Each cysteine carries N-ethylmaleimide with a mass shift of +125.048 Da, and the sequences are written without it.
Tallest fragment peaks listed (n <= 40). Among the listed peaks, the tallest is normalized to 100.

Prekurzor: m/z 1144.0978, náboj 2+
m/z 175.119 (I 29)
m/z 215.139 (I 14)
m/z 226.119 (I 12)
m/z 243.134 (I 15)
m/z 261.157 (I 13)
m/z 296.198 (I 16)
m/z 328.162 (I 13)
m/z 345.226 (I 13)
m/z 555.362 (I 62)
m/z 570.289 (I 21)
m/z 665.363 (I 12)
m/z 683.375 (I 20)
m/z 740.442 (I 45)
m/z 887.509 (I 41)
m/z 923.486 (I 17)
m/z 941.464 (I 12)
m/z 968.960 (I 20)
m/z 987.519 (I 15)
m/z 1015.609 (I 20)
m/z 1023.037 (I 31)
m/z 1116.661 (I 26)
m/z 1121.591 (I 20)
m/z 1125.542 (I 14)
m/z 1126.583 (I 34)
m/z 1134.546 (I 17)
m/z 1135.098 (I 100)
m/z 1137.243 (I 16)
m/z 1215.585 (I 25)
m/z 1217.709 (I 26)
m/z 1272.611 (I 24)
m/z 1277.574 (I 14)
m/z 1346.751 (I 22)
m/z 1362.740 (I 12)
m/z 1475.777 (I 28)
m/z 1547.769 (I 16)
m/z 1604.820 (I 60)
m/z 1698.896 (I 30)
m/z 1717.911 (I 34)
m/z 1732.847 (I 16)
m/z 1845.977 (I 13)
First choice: ELAQQIEEETTKFGQPLGIR
ID confidence: 99%
Modified residues: none | Precursor error: -2.0 ppm | Bonds covered: 15 of 19 | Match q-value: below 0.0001 | Residues whose order the peaks leave open: E1-L2, G14-Q15, P16-L17, G18-I19
Peak annotations:
* 175.119 = y1+
* 215.139 = a2+
* 226.119 = int QP
* 243.134 = b2+
* 328.162 = int AQQ
* 345.226 = y3+
* 555.362 = y5+
* 570.289 = b5+
* 665.363 = b6-H2O+
* 683.375 = b6+
* 740.442 = y7+
* 887.509 = y8+
* 923.486 = y16++
* 941.464 = b8+
* 987.519 = y17++
* 1015.609 = y9+
* 1023.037 = y18++
* 1116.661 = y10+
* 1135.098 = p-H2O++
* 1217.709 = y11+
* 1272.611 = b11+
* 1346.751 = y12+
* 1475.777 = y13+
* 1547.769 = b13+
* 1604.820 = y14+
* 1717.911 = y15+
* 1732.847 = b15+
* 1845.977 = y16+

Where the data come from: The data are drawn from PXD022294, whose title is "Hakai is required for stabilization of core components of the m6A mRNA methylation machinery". The sample analysed here came from Drosophila melanogaster. Recorded for this sample: strain: S2R+; material: cells; genotype: control knockdown (lacZ dsRNA). Proteins were proteolysed with trypsin. Tandem mass spectra were obtained on Q Exactive Plus by means of HCD fragmentation.